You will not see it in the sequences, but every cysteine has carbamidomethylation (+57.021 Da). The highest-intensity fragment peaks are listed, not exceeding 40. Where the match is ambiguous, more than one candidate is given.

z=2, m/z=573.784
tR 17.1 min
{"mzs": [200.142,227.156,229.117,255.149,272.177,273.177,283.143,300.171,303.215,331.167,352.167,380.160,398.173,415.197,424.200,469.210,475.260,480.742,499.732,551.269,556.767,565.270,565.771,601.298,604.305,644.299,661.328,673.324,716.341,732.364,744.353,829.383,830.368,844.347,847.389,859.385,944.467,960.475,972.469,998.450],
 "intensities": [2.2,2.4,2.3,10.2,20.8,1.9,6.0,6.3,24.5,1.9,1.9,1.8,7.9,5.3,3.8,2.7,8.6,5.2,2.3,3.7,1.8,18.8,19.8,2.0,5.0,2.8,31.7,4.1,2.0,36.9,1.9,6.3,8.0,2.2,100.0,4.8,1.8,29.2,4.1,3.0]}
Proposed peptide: WLDAGEGDKR
Confidence: 99%
Modifications: none; Molecular formula: C49H75N15O17; Intensity explained: 83%; Bonds covered: 7 of 9; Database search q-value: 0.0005
Peak annotations: 847.39 = y(8) | 732.36 = y(7) | 661.33 = y(6) | 960.48 = y(9) | 303.22 = y(2) | 272.18 = a(2) | 565.77 = parent-NH3 2+ isotope | 565.27 = parent-NH3 2+ | 475.26 = y(4) | 830.37 = y(8)-NH3 | 300.17 = b(2) | 829.38 = y(8)-H2O | 415.20 = b(3) | 480.74 = y(9) 2+ | 604.31 = y(5) | 424.20 = y(8) 2+ | 644.30 = y(6)-NH3 | 229.12 = internal-LD | 844.35 = b(8) | 331.17 = y(6) 2+

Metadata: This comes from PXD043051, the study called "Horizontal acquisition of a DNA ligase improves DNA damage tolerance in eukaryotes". The sample analysed here came from Adineta vaga. Conditions of this sample: material: whole animal soluble protein extract. Digestion was done with trypsin. Measured on timsTOF Pro.